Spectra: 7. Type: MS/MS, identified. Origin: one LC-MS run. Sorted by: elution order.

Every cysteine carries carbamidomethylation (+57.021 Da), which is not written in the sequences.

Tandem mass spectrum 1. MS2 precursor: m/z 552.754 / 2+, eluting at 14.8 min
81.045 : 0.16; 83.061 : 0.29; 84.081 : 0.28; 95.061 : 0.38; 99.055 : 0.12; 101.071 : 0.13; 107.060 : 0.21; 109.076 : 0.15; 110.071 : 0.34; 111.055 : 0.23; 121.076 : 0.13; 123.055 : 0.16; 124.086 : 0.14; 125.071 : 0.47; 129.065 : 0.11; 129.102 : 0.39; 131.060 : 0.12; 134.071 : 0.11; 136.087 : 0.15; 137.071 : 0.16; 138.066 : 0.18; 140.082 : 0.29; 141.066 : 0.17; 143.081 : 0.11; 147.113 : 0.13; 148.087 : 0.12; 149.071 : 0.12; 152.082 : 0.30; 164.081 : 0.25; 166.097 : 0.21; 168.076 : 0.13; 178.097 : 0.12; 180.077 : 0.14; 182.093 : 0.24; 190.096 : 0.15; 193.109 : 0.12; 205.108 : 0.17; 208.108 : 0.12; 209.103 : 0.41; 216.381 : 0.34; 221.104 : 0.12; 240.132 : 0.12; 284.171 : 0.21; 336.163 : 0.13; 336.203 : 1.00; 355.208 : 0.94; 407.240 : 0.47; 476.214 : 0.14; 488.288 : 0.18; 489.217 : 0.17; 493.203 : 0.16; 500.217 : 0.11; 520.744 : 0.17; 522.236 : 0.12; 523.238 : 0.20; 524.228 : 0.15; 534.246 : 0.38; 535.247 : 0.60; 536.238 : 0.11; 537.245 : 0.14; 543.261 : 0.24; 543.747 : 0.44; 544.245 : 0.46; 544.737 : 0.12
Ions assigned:
  147.11 y1
  284.17 y2
  129.10 y1-H2O
  240.13 b2-H2O
  543.75 parent-H2O++
  544.25 parent-NH3++
  84.08 immonium K-NH3
  110.07 immonium H
Candidate sequences:
- KEVSM(ox)DDHK, strong
PTMs: oxidation on M5
Monoisotopic mass: 1103.4917 Da
Source protein: Sodium/potassium-transporting ATPase subunit alpha-1 (Atp1a1, Q8VDN2)
Position in protein: 37-45
Order not fixed by the main ion series: K1-D7

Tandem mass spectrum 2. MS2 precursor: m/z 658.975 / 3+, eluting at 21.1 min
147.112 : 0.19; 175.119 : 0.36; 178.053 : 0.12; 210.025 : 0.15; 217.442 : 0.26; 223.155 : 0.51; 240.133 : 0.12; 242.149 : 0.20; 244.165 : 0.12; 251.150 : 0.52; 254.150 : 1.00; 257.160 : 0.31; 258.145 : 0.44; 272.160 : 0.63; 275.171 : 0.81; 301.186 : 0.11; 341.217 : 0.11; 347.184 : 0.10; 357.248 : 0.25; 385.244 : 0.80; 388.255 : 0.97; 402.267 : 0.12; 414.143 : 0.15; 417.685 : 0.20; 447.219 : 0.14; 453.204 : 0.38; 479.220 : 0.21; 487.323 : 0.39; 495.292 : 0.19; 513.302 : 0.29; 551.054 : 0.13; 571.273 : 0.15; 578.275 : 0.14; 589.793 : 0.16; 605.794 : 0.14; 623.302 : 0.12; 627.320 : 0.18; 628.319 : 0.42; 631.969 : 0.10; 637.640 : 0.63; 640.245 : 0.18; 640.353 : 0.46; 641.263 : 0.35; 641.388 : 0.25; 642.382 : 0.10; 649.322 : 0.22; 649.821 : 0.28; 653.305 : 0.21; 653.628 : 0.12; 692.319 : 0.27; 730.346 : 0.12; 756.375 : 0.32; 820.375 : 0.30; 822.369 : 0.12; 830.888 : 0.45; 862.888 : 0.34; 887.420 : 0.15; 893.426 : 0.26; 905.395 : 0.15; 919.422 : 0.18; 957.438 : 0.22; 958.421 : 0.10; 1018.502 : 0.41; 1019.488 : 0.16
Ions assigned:
  175.12 y1
  692.32 y6
  820.38 y7
  957.44 y8
  479.22 y8++
  571.27 y10++
  862.89 y15++
  919.42 y16++
  251.15 b2
  417.69 b7++
  905.40 b8
  453.20 b8++
  1018.50 b9
  578.28 b10++
  628.32 y6-CH4SO
  756.38 y7-CH4SO
  447.22 y8-CH4SO++
  830.89 y15-CH4SO++
  347.18 b3-H2O
  223.16 a2
  637.64 parent-CH4SO+++
  653.31 parent-NH3+++
Candidate sequences:
- HLNSHMNALHQGM(ox)QANR, very strong
PTMs: oxidation on M13
Monoisotopic mass: 1973.9061 Da
Source protein: Glucose-6-phosphate 1-dehydrogenase X (G6pdx, Q00612)
Position in protein: 120-136
Order not fixed by the main ion series: N3-N7, G12-N16

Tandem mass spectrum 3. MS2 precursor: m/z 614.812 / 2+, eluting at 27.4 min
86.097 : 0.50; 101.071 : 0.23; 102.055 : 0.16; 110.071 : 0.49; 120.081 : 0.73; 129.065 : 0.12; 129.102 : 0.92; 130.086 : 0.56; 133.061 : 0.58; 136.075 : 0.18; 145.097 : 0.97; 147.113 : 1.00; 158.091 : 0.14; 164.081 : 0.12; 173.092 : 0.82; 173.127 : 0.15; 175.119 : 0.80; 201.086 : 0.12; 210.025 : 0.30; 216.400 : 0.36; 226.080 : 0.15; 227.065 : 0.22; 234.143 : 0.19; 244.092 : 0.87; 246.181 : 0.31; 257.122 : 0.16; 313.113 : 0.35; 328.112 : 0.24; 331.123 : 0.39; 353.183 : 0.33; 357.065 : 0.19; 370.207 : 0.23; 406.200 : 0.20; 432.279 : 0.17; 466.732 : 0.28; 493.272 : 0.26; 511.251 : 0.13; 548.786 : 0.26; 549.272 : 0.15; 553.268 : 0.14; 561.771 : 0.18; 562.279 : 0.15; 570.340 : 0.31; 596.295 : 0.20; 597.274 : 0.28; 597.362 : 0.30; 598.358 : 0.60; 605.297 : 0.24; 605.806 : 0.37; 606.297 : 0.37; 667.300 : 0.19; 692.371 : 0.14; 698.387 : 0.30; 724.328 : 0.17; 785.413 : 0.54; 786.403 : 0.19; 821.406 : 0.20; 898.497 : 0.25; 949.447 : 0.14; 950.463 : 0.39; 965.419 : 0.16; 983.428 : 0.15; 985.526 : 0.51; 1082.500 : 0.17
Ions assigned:
  147.11 y1
  246.18 y2
  432.28 y4
  698.39 y6
  785.41 y7
  898.50 y8
  985.53 y9
  493.27 y9++
  244.09 b2
  331.12 b3
  983.43 b9
  1082.50 b10
  129.10 y1-H2O
  130.09 y1-NH3
  548.79 y10-NH3++
  226.08 b2-H2O
  227.07 b2-NH3
  313.11 b3-H2O
  965.42 b9-H2O
  605.81 parent-H2O++
  606.30 parent-NH3++
  86.10 immonium L/I
  101.07 immonium Q
  102.06 immonium E
  110.07 immonium H
Candidate sequences:
- DQSLSHESVVK, very strong
PTMs: none
Monoisotopic mass: 1227.6095 Da
Source protein: Zinc finger ZZ-type and EF-hand domain-containing protein 1 (Zzef1, Q5SSH7)
Position in protein: 1564-1574
Order not fixed by the main ion series: D1-Q2, H6-E7, S8-V9

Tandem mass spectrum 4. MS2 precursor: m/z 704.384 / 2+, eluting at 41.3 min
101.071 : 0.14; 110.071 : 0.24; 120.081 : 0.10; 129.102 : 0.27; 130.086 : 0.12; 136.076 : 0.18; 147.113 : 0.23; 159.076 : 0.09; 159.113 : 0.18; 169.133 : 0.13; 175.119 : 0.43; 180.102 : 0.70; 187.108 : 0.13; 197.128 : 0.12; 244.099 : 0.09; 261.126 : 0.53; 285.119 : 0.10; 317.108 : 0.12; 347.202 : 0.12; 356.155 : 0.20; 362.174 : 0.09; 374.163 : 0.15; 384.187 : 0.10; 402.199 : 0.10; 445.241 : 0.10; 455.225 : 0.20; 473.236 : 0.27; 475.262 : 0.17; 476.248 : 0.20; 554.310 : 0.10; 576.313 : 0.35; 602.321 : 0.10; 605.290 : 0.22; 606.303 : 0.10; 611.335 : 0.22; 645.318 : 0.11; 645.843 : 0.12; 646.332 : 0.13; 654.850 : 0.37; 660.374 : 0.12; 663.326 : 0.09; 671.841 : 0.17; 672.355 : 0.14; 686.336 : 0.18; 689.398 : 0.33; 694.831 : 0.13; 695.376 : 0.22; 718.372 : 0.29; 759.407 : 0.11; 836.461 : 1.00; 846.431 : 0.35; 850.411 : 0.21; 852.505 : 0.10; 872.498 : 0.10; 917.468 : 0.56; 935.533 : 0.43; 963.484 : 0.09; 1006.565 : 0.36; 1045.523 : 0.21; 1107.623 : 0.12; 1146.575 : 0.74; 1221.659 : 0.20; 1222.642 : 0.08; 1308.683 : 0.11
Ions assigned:
  175.12 y1
  475.26 y4
  576.31 y5
  689.40 y6
  836.46 y7
  935.53 y8
  1006.57 y9
  1107.62 y10
  554.31 y10++
  1221.66 y12
  611.34 y12++
  1308.68 y13
  654.85 y13++
  187.11 b2
  402.20 b5
  473.24 b6
  602.32 y12-H2O++
  645.84 y13-H2O++
  646.33 y13-NH3++
  384.19 b5-H2O
  455.23 b6-H2O
  159.11 a2
  445.24 a6
  695.38 parent-H2O++
  159.08 int. GT
  120.08 immonium F
Candidate sequences:
- VSGGTAVFITGKDR, very strong
PTMs: none
Monoisotopic mass: 1406.7518 Da
Source protein: von Willebrand factor A domain-containing protein 5A (Vwa5a, Q99KC8)
Position in protein: 436-449
Order not fixed by the main ion series: G11-D13

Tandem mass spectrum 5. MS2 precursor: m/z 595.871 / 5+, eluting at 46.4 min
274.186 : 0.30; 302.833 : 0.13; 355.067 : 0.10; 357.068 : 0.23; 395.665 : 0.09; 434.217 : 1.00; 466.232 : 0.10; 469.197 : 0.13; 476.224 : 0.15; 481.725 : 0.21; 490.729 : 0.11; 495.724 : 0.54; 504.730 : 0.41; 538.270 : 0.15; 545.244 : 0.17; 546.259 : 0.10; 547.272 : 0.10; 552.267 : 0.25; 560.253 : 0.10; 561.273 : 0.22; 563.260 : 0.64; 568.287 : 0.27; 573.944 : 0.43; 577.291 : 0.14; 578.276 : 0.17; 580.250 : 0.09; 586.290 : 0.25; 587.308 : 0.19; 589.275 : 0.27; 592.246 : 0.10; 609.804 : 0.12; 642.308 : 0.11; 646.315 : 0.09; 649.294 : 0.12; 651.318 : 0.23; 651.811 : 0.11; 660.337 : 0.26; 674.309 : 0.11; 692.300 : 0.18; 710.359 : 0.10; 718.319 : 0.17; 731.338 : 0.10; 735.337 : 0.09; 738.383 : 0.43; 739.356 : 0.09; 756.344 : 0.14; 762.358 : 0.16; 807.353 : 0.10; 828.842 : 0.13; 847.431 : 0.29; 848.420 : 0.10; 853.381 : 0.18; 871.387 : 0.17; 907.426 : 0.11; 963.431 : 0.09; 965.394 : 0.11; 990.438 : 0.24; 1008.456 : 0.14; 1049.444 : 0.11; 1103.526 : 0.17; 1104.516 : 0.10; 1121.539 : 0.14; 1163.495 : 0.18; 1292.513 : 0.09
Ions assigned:
  274.19 y2
  434.22 y3
  563.26 y4
  692.30 y5
  828.84 y14++
  871.39 b8
  1008.46 b9
  504.73 b9++
  1121.54 b10
  561.27 b10++
  609.80 b11++
  545.24 y4-H2O
  476.22 b5-H2O
  853.38 b8-H2O
  990.44 b9-H2O
  495.72 b9-H2O++
  1103.53 b10-H2O
  552.27 b10-H2O++
  651.32 b12-H2O++
Candidate sequences:
- EGGHIVYDHLPTPSSPHESENEECVR, strong
PTMs: only the fixed ones
Monoisotopic mass: 2974.3152 Da
Source protein: Arginase-2, mitochondrial (Arg2, O08691)
Position in protein: 328-353
Order not fixed by the main ion series: E1-D8, P13-N21, V25-R26

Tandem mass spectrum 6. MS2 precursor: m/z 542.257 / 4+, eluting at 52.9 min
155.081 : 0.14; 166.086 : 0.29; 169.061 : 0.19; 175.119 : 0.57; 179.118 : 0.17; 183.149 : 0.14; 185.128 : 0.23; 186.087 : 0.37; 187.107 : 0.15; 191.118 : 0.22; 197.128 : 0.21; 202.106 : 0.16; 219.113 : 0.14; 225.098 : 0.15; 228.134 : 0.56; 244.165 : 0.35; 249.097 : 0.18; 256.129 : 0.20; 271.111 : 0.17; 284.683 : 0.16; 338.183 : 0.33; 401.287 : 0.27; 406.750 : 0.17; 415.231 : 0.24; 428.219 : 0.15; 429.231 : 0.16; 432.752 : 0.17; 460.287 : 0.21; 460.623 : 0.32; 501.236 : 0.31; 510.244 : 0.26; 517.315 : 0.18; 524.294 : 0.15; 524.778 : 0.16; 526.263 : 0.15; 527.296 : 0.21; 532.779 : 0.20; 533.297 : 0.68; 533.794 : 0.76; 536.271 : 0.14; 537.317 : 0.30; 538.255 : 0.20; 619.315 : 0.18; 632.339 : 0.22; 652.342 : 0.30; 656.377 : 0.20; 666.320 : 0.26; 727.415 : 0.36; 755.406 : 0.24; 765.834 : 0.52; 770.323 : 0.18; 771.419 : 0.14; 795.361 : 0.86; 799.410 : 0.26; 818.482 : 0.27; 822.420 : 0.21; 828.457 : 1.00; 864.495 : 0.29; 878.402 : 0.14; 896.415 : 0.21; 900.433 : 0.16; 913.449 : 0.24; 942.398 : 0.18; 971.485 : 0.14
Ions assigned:
  537.32 y4
  652.34 y5
  799.41 y6
  913.45 y7
  536.27 y9++
  765.83 y13++
  186.09 b2
  896.42 y7-NH3
  169.06 b2-NH3
  619.32 b6-NH3
Candidate sequences:
- GQLSHIPSDCSANFDFSRK, strong
PTMs: only the fixed ones
Monoisotopic mass: 2164.9960 Da
Source protein: InaD-like protein (Patj, Q63ZW7)
Position in protein: 62-80
Order not fixed by the main ion series: G1-Q2, L3-I6, P7-C10, S11-A12, F16-K19

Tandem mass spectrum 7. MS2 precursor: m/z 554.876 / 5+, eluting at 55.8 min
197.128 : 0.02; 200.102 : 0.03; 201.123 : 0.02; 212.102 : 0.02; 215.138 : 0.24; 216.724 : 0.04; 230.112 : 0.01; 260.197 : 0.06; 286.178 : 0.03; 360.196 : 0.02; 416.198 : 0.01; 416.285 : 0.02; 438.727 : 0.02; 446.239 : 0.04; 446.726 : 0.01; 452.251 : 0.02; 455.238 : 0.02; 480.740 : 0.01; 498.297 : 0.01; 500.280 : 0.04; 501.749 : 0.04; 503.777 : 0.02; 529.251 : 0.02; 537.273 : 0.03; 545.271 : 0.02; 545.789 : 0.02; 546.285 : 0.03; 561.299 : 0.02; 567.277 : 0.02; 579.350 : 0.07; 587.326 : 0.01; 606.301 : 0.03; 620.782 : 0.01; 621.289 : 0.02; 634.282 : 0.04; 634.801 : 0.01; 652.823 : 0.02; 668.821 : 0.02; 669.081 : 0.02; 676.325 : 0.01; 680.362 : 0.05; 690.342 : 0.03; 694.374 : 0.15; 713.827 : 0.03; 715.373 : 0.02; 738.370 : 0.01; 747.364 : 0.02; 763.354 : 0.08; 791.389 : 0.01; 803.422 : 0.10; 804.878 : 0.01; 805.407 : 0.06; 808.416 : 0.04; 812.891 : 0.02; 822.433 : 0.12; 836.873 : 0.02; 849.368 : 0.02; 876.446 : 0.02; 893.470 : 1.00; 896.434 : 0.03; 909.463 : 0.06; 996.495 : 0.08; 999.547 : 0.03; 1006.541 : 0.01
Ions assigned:
  561.30 y4
  690.34 y5
  803.42 y6
  999.55 y8
  500.28 y8++
  763.35 b12++
  812.89 b13++
Candidate sequences:
- VWAHYEERPVEEVM(ox)PVLEEKER, strong
PTMs: oxidation on M14
Monoisotopic mass: 2769.3432 Da
Source protein: Staphylococcal nuclease domain-containing protein 1 (Snd1, Q78PY7)
Position in protein: 657-678
Order not fixed by the main ion series: V1-E12, P15-V16, E19-R22
Probably mixed in: ISTQLDFASK [z=2] - b2 201.12, y4 452.25, y5 567.28, y6 680.36, b7 805.41, y7 808.42, b8 876.45, y8 909.46, y9 996.50

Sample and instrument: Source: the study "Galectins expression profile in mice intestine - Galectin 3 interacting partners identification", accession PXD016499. The material is from Mus musculus. Sample conditions: strain: C57BL/6; material: jejunum enterocytes. Digestion protease: trypsin. The fragments were produced by HCD.